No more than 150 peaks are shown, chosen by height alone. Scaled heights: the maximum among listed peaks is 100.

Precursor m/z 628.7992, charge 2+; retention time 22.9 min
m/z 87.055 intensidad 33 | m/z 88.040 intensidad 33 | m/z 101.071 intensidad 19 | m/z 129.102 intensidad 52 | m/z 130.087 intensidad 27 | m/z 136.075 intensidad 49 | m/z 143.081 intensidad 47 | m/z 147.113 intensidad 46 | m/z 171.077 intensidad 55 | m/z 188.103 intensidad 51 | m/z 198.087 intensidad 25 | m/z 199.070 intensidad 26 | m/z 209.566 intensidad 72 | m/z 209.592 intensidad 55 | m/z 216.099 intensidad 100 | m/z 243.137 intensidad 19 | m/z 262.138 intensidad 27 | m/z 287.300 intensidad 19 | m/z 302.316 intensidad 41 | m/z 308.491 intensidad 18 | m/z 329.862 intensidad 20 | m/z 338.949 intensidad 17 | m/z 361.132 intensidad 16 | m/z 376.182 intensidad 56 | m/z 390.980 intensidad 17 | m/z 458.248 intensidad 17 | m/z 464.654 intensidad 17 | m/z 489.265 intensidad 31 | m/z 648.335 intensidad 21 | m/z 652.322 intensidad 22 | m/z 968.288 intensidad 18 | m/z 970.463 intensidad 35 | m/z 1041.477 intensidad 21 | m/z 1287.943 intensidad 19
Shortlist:
1. NTAGNFYINDK (prob. 99%)
Molecular formula: C55H81N15O19; Calculated monoisotopic mass: 1255.5833 Da; Precursor error: +0.4 ppm; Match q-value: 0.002
Peak labels: 87.055: a(1), 88.040: imm(D), 129.102: y(1)-H2O, 130.087: y(1)-NH3, 136.075: imm(Y), 147.113: y(1), 188.103: a(2), 198.087: b(2)-H2O, 199.070: b(2)-NH3, 216.099: b(2), 262.138: y(2), 376.182: y(3), 489.265: y(4), 652.322: y(5), 970.463: y(8)

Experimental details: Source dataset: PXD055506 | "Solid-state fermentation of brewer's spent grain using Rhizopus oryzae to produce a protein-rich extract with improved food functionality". Species listed for the study: Hordeum vulgare and Rhizopus arrhizus. Brewer's spent grain, a brewing side stream, was fermented in solid state with the edible fungus Rhizopus oryzae to make a protein-rich extract for food use. Proteomics characterised the protein composition of raw and fermented spent grain and of protein extracts made from fermented and non-fermented grain, including different fermentation times. Proteins were cut into peptides with trypsin. Spectra were acquired by HCD fragmentation; the instrument was Q Exactive HF.